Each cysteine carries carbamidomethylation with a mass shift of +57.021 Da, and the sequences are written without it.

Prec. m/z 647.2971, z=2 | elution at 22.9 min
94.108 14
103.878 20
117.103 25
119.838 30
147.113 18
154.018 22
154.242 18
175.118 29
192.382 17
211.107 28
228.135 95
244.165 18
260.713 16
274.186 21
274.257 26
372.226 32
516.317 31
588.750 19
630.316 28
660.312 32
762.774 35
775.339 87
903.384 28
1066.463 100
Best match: VQYQDNNQER (99%)
Mods: none | Chemical formula: C52H80N18O21 | Monoisotopic mass: 1292.5745 Da | Explained intensity: 53% | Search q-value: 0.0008 | Protein: Fat-body protein 1 (Fbp1, Q04691) | Location: 304-313 | Measured neutral mass: 1292.580 Da | Residues whose order the peaks leave open: V1-Q2, N6-E9
Peak identities: 175.118 is y1 | 211.107 is b2-NH3 | 228.135 is b2 | 588.750 is y9-H2O 2+ | 660.312 is y5 | 775.339 is y6 | 903.384 is y7 | 1066.463 is y8

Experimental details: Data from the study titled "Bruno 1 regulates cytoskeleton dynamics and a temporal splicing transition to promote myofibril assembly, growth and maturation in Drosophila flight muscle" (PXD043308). Sample: Drosophila melanogaster. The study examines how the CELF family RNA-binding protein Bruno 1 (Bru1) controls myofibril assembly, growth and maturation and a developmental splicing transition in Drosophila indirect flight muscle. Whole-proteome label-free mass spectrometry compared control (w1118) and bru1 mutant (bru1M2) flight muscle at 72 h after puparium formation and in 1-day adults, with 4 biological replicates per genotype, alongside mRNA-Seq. Cleaved with trypsin. Fragmentation by HCD; spectra measured on Q Exactive HF.